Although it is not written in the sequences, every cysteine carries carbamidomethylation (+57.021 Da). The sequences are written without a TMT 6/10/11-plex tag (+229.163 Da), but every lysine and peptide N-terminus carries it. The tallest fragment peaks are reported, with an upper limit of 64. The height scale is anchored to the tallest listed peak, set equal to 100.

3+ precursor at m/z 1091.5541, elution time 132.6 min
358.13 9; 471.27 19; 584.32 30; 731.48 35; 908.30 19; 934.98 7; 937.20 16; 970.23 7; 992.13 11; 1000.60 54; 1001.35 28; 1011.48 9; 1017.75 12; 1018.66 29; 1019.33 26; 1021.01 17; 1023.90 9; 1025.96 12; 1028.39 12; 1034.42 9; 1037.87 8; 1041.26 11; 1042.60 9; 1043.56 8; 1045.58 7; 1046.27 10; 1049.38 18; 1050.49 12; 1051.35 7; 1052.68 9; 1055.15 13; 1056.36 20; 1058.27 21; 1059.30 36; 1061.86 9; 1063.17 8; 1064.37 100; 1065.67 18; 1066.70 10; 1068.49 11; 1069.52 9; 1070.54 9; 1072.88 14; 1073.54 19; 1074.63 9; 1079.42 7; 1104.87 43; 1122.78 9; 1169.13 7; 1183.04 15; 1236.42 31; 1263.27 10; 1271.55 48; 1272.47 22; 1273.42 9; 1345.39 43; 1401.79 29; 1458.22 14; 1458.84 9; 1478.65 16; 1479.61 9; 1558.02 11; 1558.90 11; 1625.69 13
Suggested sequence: QLLFPAEEDNGAGPPRDGDGVPGGGPLSPAR, fairly high
Mods: only the fixed ones
Formula: C139[13C]4H223N40[15N]O47
Theoretical neutral mass: 3271.6425 Da
Error: -0.6 ppm
Intensity explained: 52%
Bond coverage: 10 of 30
Protein: Rho guanine nucleotide exchange factor 1 (ARHGEF1, Q92888)
Observed mass: 3271.640 Da
Order taken from the database: P5-E7, N10-D17, G18-D19, G20-V21, P22-R31
Fragment matches:
358.13 9 "b1"; 471.27 19 "b2"; 584.32 30 "b3"; 731.48 35 "b4"; 908.30 19 "y10"; 934.98 7 "?"; 937.20 16 "?"; 970.23 7 "?"; 992.13 11 "?"; 1000.60 54 "y22^2"; 1001.35 28 "?"; 1011.48 9 "b7-NH3"; 1017.75 12 "?"; 1018.66 29 "?"; 1019.33 26 "b17^2"; 1021.01 17 "?"; 1023.90 9 "?"; 1025.96 12 "?"; 1028.39 12 "b7"; 1034.42 9 "?"; 1037.87 8 "?"; 1041.26 11 "?"; 1042.60 9 "?"; 1043.56 8 "?"; 1045.58 7 "?"; 1046.27 10 "?"; 1049.38 18 "y23-H2O^2"; 1050.49 12 "?"; 1051.35 7 "?"; 1052.68 9 "?"; 1055.15 13 "?"; 1056.36 20 "?"; 1058.27 21 "y23^2"; 1059.30 36 "?"; 1061.86 9 "?"; 1063.17 8 "?"; 1064.37 100 "y12"; 1065.67 18 "?"; 1066.70 10 "?"; 1068.49 11 "?"; 1069.52 9 "?"; 1070.54 9 "?"; 1072.88 14 "?"; 1073.54 19 "?"; 1074.63 9 "?"; 1079.42 7 "?"; 1104.87 43 "b19^2"; 1122.78 9 "y24^2"; 1169.13 7 "?"; 1183.04 15 "b21^2"; 1236.42 31 "y14"; 1263.27 10 "?"; 1271.55 48 "y27^2"; 1272.47 22 "?"; 1273.42 9 "?"; 1345.39 43 "y28^2"; 1401.79 29 "y29^2"; 1458.22 14 "y30^2"; 1458.84 9 "?"; 1478.65 16 "?"; 1479.61 9 "?"; 1558.02 11 "?"; 1558.90 11 "?"; 1625.69 13 "?"

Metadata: The biological source of the sample is Homo sapiens. Recorded for this sample: run type: fraction series; material: hiPSC-derived pancreatic endocrine cells and adult pancreatic islets (mixed in TMT pool); extract: basic pH reversed-phase peptide fraction. Protease used: trypsin. The spectra come from Orbitrap Fusion, and fragmentation was by CID. Fragments were measured at unit resolution, so match them within 0.5 m/z.